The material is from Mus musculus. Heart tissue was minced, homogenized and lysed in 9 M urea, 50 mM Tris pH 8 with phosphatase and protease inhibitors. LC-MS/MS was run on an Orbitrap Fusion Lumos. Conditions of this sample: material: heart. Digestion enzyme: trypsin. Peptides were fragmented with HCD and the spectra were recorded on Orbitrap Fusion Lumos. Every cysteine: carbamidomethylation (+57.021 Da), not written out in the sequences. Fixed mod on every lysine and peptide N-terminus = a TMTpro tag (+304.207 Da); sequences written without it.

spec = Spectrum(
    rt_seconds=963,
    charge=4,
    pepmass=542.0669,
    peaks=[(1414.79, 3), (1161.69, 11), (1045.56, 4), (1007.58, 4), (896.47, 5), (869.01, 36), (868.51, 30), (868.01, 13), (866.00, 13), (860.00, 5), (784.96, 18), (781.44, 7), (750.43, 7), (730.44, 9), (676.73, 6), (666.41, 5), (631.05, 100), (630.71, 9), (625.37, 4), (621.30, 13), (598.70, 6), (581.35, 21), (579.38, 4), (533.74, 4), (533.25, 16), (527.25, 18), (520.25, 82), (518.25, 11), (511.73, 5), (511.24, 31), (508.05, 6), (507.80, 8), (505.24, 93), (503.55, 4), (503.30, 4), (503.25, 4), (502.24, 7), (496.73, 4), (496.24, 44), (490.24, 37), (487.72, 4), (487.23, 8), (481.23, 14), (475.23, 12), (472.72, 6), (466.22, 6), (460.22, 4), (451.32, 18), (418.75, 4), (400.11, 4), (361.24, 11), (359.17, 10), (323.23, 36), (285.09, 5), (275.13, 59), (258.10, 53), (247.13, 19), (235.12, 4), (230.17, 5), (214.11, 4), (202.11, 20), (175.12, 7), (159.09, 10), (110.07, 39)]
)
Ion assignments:
imm(H)	110.07
y1	175.12
y4^2	361.24
y8^2	581.35
y12-18^2	784.96
y8	1161.69
Best match: HHPSIQPTLEGGKR (prob. 60%)
Neutral mass: 2164.238 Da